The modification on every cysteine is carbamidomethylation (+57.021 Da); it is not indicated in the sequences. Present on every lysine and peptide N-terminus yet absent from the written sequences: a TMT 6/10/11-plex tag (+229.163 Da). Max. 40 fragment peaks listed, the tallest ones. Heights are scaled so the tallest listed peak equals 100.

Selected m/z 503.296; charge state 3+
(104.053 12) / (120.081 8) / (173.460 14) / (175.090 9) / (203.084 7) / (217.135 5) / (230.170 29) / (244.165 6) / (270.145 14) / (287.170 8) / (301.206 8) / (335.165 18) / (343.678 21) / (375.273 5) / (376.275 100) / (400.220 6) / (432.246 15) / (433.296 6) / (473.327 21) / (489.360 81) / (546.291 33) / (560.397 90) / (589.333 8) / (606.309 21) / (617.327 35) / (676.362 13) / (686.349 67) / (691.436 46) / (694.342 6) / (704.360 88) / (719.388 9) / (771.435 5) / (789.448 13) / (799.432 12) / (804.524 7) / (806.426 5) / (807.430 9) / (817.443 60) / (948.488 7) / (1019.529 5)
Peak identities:
ion	m/z
y1 +K	376.275
y2 +L	489.360
y3 +A	560.397
y4 +M	691.436
y5 +L	804.524
b1 +A	301.206
b2 +M	432.246
b3 +N	546.291
b4 +A	617.327
b5 +S	704.360
b6 +L	817.443
b7 +M	948.488
b8 +A	1019.529
b5-18	686.349
b6-18	799.432
a4	589.333
a5	676.362
a6	789.448
internal MA-28	175.090
internal MA	203.084
imm M	104.053
whole tag	230.170
Matches:
* AMNASLMALK (prob. 99%)
Modifications: only the fixed ones | Calculated mass: 1506.8668 Da | Share of listed intensity explained: 80% | Bonds covered: 9 of 9 | Residues whose order the peaks leave open: none

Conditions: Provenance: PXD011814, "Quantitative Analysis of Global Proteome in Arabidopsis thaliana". Biological source: Arabidopsis thaliana. Sample conditions: material: seedling. Proteins were digested with trypsin. Instrument used: Q Exactive. Fragmentation used: HCD.